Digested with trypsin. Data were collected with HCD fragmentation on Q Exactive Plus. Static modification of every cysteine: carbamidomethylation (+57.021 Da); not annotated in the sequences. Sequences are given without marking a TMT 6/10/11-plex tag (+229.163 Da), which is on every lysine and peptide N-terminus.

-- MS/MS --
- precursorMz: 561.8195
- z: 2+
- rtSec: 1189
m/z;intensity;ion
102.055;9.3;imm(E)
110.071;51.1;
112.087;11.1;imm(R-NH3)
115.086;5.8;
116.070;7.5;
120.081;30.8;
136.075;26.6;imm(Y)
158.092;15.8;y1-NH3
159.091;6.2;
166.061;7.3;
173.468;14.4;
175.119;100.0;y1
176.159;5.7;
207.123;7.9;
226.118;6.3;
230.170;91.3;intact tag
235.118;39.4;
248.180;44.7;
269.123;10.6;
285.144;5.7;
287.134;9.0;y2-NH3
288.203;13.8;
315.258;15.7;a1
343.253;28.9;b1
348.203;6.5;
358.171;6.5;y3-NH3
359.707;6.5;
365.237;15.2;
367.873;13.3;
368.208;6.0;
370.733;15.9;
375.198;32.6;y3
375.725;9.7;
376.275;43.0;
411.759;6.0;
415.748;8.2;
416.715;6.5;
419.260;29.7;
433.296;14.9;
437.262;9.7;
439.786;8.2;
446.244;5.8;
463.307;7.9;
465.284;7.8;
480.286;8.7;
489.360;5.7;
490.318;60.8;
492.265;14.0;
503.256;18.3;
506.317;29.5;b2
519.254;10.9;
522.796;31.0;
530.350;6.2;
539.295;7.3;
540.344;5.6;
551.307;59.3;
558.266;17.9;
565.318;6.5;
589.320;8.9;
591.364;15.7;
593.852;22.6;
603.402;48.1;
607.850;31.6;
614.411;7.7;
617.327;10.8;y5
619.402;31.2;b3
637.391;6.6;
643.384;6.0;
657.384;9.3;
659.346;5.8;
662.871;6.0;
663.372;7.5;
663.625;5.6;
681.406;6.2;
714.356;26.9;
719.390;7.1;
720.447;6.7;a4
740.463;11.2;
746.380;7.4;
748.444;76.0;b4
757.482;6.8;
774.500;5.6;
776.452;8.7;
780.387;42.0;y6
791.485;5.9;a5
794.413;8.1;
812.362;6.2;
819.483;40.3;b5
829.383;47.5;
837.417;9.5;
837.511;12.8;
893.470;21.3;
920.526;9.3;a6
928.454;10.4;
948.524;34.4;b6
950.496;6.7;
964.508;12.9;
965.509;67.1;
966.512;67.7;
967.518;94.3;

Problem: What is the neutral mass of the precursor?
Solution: It comes to 1121.624 Da, via (m/z − 1.00728) × 2.

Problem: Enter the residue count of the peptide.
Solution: 7 amino acid residues.

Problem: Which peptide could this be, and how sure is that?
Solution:
1. LYLEAER (prob. 99%)

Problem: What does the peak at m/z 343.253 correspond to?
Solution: For m/z 343.253, the assignment is b1: the first residue (L), charge 1+.

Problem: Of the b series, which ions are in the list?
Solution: b1, b2, b3, b4, b5 and b6.

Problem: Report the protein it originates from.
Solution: PWI domain-containing protein (CTHT_0035420, G0S6S4, Chaetomium thermophilum), residues 445 to 451.